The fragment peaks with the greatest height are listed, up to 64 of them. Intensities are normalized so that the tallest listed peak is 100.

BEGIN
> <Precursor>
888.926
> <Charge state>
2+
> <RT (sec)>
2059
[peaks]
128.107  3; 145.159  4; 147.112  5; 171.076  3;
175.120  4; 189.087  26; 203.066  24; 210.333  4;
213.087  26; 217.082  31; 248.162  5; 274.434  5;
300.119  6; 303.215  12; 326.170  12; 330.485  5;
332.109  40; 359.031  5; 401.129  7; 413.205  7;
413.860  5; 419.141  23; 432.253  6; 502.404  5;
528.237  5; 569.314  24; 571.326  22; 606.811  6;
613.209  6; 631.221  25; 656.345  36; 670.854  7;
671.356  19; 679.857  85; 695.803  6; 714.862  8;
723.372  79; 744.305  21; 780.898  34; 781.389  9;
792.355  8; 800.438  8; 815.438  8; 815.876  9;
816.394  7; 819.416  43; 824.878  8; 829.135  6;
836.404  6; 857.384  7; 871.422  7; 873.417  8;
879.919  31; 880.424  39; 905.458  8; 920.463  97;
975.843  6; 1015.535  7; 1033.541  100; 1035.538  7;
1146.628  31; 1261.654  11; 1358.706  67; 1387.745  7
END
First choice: SEDSPDILTYSHERK
Reliability: very high, 99%
Modified residues: none; Theoretical neutral mass: 1775.8326 Da; Share of listed intensity explained: 80%; Bond coverage: 13 of 14; Protein match: Fanconi anemia group M protein (FANCM, Q8IYD8); Organism: Homo sapiens; Measured neutral mass: 1775.837 Da; Residues whose order the peaks leave open: S1-E2
Peaks accounted for: [(147.11, "y1"), (303.22, "y2"), (432.25, "y3"), (569.31, "y4"), (656.35, "y5"), (819.42, "y6"), (920.46, "y7"), (1033.54, "y8"), (1146.63, "y9"), (1261.65, "y10"), (1358.71, "y11"), (679.86, "y11^2"), (723.37, "y12^2"), (217.08, "b2"), (332.11, "b3"), (419.14, "b4"), (631.22, "b6"), (744.31, "b7"), (857.38, "b8"), (815.88, "b14^2"), (1015.54, "y8-18"), (670.85, "y11-18^2"), (714.86, "y12-17^2"), (836.40, "y14-18^2"), (401.13, "b4-18"), (613.21, "b6-18"), (189.09, "a2"), (879.92, "precursor-18^2"), (203.07, "int DS"), (213.09, "int PD"), (300.12, "int DSP"), (326.17, "int PDI"), (413.21, "int SPDI"), (880.42, "precursor-18^2 M+1")]

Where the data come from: Derived from Homo sapiens. Protein digestion was performed with trypsin. These are HCD spectra.